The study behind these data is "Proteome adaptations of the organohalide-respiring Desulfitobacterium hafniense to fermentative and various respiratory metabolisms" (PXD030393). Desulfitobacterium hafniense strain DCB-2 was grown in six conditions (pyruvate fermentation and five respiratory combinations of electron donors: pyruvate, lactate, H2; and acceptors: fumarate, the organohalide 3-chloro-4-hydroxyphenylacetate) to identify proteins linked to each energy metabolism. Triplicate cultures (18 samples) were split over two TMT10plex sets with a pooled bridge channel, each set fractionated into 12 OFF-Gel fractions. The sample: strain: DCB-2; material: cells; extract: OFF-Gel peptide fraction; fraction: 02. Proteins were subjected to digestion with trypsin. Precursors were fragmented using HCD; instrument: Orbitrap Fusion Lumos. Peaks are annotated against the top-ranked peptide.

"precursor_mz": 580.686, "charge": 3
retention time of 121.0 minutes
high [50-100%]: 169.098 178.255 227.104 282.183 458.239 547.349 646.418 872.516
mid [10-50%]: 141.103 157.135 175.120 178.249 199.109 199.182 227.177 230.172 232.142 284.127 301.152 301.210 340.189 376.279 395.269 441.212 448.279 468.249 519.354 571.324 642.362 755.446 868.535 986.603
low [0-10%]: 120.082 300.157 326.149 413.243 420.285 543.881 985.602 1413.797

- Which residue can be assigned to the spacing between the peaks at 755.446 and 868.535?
  The gap comes to 113.089. The residue that fits is leucine or isoleucine (L/I), residue mass 113.084.

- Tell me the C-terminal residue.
  Arginine, symbol R.

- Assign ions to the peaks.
  120.082 = F immonium, 175.120 = y1+, 199.109 = internal PE-CO, 199.182 = internal IL-CO, 227.104 = internal PE, 227.177 = internal IL, 230.172 = cleaved tag, 232.142 = y2+, 282.183 = internal ALP, 284.127 = internal PEG, 301.210 = b1+, 340.189 = internal PEI, 395.269 = internal LALP, 420.285 = a2+, 441.212 = y4-NH3+, 448.279 = b2+, 458.239 = y4+, 519.354 = a3+, 547.349 = b3+, 571.324 = y5+, 642.362 = y6+, 646.418 = b4+, 755.446 = y7+, 868.535 = y8+, 872.516 = b6+, 985.602 = b7+, 986.603 = b7+ M+1

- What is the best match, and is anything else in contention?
  [TMT6plex]-AFVVPEILALPEGR
ID confidence: very high, 99%

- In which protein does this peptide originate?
  Oligopeptidase F (Dhaf_3050, B8G012), residues 111 to 124.

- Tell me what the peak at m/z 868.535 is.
  m/z 868.535 is y8+: the last 8 residues (ILALPEGR), charge 1+.

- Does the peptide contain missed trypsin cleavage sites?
  No.